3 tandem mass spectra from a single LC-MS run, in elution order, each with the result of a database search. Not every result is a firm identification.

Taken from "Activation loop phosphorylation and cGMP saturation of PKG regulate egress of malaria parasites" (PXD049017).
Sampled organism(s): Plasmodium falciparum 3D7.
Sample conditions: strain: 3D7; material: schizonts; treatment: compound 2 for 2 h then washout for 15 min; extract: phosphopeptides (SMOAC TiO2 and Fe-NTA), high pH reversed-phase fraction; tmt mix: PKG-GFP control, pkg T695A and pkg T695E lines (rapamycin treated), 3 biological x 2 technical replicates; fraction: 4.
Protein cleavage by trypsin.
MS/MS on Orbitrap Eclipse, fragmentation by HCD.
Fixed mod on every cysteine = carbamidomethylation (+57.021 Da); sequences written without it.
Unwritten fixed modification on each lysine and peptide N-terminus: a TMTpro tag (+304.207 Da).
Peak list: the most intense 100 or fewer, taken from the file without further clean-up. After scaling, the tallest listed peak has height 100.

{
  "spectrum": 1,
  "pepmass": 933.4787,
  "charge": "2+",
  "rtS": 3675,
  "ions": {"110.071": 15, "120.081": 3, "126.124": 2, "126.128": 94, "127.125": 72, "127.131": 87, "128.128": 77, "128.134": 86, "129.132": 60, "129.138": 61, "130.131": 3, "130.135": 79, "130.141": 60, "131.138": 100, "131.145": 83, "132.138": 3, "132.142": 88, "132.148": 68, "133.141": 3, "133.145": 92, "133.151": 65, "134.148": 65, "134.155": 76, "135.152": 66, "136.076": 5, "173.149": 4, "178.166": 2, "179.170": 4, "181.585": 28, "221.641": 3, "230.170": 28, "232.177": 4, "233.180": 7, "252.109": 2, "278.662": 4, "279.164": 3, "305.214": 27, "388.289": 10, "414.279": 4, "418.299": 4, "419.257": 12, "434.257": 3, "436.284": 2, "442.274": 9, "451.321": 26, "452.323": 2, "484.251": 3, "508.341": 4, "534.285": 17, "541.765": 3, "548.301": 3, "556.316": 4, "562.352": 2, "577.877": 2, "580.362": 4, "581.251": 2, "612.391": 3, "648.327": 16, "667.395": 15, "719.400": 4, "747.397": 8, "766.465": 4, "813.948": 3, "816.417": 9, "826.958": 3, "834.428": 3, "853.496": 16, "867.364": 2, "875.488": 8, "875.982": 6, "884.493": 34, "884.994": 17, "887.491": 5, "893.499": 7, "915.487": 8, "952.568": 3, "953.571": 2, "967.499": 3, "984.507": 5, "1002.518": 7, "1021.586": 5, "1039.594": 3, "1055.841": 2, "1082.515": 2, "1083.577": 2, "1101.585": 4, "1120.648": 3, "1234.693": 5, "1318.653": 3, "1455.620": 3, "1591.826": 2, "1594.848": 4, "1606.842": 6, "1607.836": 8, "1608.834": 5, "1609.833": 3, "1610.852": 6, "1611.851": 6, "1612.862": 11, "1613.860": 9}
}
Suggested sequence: NDNVS(+79.97)VSVSEK (confident, 98%)
Chemical formula: C63[13C]14H131N16[15N]4O30P
Bonds covered: 10 of 10
Precursor neutral mass: 1864.943 Da
Stretches of unproven order: none
Matched peaks: 451.321 [y1] | 580.362 [y2] | 667.395 [y3] | 766.465 [y4] | 853.496 [y5] | 952.568 [y6] | 419.257 [b1] | 534.285 [b2] | 648.327 [b3] | 747.397 [b4] | 562.352 [y2-H2O] | 1021.586 [y7-H3PO4] | 1120.648 [y8-H3PO4] | 1234.693 [y9-H3PO4] | 816.417 [b5-H3PO4] | 915.487 [b6-H3PO4] | 1002.518 [b7-H3PO4] | 1101.585 [b8-H3PO4] | 719.400 [a4] | 884.493 [parent-H3PO4++] | 305.214 [whole tag] | 126.124 [reporter] | 126.128 [reporter] | 127.125 [reporter] | 127.131 [reporter] | 128.128 [reporter] | 128.134 [reporter] | 129.132 [reporter] | 129.138 [reporter] | 130.131 [reporter] | 130.135 [reporter] | 130.141 [reporter] | 131.138 [reporter] | 131.145 [reporter] | 132.138 [reporter] | 132.142 [reporter] | 132.148 [reporter] | 133.141 [reporter] | 133.145 [reporter] | 133.151 [reporter] | 134.148 [reporter] | 134.155 [reporter] | 135.152 [reporter] | 452.323 [y1 isotope] | 884.994 [parent-H3PO4++ isotope] | 953.571 [y6 isotope]

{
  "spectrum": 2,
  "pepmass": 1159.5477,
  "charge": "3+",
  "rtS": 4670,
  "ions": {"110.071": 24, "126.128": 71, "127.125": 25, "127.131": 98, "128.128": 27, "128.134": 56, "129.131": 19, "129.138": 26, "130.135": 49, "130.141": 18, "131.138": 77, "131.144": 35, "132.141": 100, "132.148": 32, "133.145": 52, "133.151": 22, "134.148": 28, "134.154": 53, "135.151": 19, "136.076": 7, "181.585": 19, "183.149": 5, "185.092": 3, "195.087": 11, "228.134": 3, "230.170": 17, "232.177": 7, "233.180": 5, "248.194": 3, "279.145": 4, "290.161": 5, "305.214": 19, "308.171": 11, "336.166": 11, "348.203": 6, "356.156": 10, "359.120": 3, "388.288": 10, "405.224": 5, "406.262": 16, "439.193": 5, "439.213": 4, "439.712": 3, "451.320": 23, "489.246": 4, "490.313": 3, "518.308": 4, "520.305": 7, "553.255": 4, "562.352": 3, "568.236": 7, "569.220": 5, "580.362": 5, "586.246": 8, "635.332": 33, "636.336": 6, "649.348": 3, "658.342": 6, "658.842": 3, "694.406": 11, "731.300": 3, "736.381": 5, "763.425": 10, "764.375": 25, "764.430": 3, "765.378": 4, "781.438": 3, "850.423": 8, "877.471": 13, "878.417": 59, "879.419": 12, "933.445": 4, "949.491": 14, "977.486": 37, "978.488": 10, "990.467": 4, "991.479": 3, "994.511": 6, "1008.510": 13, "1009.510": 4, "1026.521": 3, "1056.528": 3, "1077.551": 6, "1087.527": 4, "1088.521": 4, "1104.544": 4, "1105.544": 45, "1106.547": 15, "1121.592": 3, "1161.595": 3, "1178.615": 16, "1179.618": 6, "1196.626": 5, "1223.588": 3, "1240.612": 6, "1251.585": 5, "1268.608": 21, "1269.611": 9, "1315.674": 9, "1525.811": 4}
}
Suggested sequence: TNDENVQYPSGNTEPIHGIMNS(+79.97)NEK (confident, 99%)
Chemical formula: C131[13C]14H229N36[15N]4O54PS
Bonds covered: 11 of 24
Precursor neutral mass: 3475.621 Da
Stretches of unproven order: P9-S22
Matched peaks: 451.320 [y1] | 580.362 [y2] | 694.406 [y3] | 406.262 [b1] | 520.305 [b2] | 635.332 [b3] | 764.375 [b4] | 878.417 [b5] | 977.486 [b6] | 1105.544 [b7] | 1268.608 [b8] | 562.352 [y2-H2O] | 763.425 [y4-H3PO4] | 877.471 [y5-H3PO4] | 1008.510 [y6-H3PO4] | 1121.592 [y7-H3PO4] | 1178.615 [y8-H3PO4] | 1315.674 [y9-H3PO4] | 658.342 [y9-H3PO4++] | 1525.811 [y11-H3PO4] | 1087.527 [b7-H2O] | 1088.521 [b7-NH3] | 736.381 [a4] | 850.423 [a5] | 949.491 [a6] | 1077.551 [a7] | 1240.612 [a8] | 185.092 [int. PS] | 195.087 [int. HG] | 228.134 [int. VQ] | 308.171 [int. IHG] | 348.203 [int. PIH] | 356.156 [int. PSGN] | 359.120 [int. NDE] | 405.224 [int. PIHG] | 439.213 [int. HGIM] | 518.308 [int. PIHGI] | 586.246 [int. PSGNTE] | 649.348 [int. PIHGIM] | 110.071 [imm(H)] | 136.076 [imm(Y)] | 305.214 [whole tag] | 126.128 [reporter] | 127.125 [reporter] | 127.131 [reporter] | 128.128 [reporter] | 128.134 [reporter] | 129.131 [reporter] | 129.138 [reporter] | 130.135 [reporter] | 130.141 [reporter] | 131.138 [reporter] | 131.144 [reporter] | 132.141 [reporter] | 132.148 [reporter] | 133.145 [reporter] | 133.151 [reporter] | 134.148 [reporter] | 134.154 [reporter] | 135.151 [reporter] | 636.336 [b3 isotope] | 658.842 [y9-H3PO4++ isotope] | 764.430 [y4-H3PO4 isotope] | 765.378 [b4 isotope] | 879.419 [b5 isotope] | 978.488 [b6 isotope] | 1009.510 [y6-H3PO4 isotope] | 1106.547 [b7 isotope] | 1179.618 [y8-H3PO4 isotope] | 1269.611 [b8 isotope]

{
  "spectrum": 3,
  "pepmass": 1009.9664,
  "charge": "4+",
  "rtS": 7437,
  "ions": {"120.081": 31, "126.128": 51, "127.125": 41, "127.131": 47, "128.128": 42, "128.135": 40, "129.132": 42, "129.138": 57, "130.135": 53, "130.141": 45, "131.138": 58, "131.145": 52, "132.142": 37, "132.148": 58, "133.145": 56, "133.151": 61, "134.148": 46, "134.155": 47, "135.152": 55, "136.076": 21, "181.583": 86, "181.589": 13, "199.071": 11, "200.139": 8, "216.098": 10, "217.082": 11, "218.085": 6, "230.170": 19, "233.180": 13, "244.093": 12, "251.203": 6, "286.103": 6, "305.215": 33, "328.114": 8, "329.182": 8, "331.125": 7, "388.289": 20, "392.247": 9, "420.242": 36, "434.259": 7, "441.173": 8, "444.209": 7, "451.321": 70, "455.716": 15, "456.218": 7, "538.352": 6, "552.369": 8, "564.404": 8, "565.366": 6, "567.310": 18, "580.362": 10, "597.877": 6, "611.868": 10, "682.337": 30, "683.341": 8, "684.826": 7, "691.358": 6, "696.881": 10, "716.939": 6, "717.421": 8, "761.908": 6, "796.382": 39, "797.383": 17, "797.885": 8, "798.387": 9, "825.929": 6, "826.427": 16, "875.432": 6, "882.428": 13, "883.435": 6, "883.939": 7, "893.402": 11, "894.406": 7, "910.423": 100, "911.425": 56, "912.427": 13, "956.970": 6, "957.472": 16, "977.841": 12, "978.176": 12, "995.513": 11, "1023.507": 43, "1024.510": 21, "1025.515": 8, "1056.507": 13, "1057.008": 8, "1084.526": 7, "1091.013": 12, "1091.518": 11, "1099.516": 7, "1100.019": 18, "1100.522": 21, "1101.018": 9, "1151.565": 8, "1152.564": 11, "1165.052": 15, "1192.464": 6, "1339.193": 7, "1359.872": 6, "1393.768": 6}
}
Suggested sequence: DFDNNIQDTNLFS(+79.97)SEFDEELNEYRHEK (tentative, 45%); or DFDNNIQDTNLFSS(+79.97)EFDEELNEYRHEK (tentative, 40%); or DFDNNIQDT(+79.97)NLFSSEFDEELNEYRHEK (doubtful, 10%)
Precursor neutral mass: 4035.836 Da
Matched peaks (best match): 451.321 [y1] | 580.362 [y2] | 717.421 [y3] | 696.881 [y8++] | 825.929 [y10++] | 956.970 [y12++] | 420.242 [b1] | 567.310 [b2] | 682.337 [b3] | 796.382 [b4] | 910.423 [b5] | 1023.507 [b6] | 1151.565 [b7] | 1099.516 [y15-H3PO4++] | 893.402 [b5-NH3] | 392.247 [a1] | 882.428 [a5] | 995.513 [a6] | 199.071 [int. DT-H2O] | 216.098 [int. TN] | 217.082 [int. DT] | 244.093 [int. QD] | 329.182 [int. TNL] | 331.125 [int. DTN] | 444.209 [int. DTNL] | 120.081 [imm(F)] | 136.076 [imm(Y)] | 305.215 [whole tag] | 126.128 [reporter] | 127.125 [reporter] | 127.131 [reporter] | 128.128 [reporter] | 128.135 [reporter] | 129.132 [reporter] | 129.138 [reporter] | 130.135 [reporter] | 130.141 [reporter] | 131.138 [reporter] | 131.145 [reporter] | 132.142 [reporter] | 132.148 [reporter] | 133.145 [reporter] | 133.151 [reporter] | 134.148 [reporter] | 134.155 [reporter] | 135.152 [reporter] | 683.341 [b3 isotope] | 797.383 [b4 isotope] | 798.387 [b4 2nd isotope] | 883.435 [a5 isotope] | 894.406 [b5-NH3 isotope] | 911.425 [b5 isotope] | 912.427 [b5 2nd isotope] | 1024.510 [b6 isotope] | 1025.515 [b6 2nd isotope] | 1100.019 [y15-H3PO4++ isotope] | 1100.522 [y15-H3PO4++ 2nd isotope] | 1101.018 [y15-H3PO4++ 3rd isotope]